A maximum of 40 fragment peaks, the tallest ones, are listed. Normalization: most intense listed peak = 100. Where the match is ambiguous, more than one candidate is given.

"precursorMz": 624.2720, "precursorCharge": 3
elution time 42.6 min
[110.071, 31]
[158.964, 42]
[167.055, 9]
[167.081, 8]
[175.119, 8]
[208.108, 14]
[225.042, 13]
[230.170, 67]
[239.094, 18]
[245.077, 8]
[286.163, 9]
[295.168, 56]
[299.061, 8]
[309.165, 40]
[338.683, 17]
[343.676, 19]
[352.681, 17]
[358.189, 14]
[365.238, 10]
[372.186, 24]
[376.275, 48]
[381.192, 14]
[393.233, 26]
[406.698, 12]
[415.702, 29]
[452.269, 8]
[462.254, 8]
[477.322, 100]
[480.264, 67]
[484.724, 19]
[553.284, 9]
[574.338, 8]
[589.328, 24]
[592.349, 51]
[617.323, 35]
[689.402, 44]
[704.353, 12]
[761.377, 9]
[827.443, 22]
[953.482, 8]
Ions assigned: 376.28 is y1 +K(tmt) | 477.32 is y2 +T | 592.35 is y3 +D | 689.40 is y4 +P | 393.23 is b1 +(tmt)-Y | 480.26 is b2 +S | 617.32 is b3 +H | 309.17 is b3^2 | 704.35 is b4 +S | 352.68 is b4^2 | 761.38 is b5 +G | 381.19 is b5^2 | 574.34 is y3-18 | 462.25 is b2-18 | 343.68 is b4-18^2 | 372.19 is b5-18^2 | 415.70 is b6-98^2 | 365.24 is a1 | 452.27 is a2 | 589.33 is a3 | 110.07 is immonium H | 230.17 is intact tag
Shortlist:
  (tmt)-YSHSGS(ph)SS(ph)PDTK(tmt) | 70%
  (tmt)-YSHSGS(ph)S(ph)SPDTK(tmt) | 20%
  (tmt)-YSHSGSS(ph)S(ph)PDTK(tmt) | 5%
Same sequence; the site is what is uncertain.
Protein: Serine/arginine repetitive matrix protein 2 (SRRM2, Q9UQ35); Location: 967-978

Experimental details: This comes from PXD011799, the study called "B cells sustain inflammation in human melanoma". The sample material stems from Homo sapiens. Sample conditions: material: EBV-immortalized B cells (peripheral blood and tumor-associated); extract: TiO2 phosphopeptide enrichment; fraction: 9. Proteins were subjected to digestion with trypsin. Note that the data were acquired on Orbitrap Fusion Lumos with HCD fragmentation.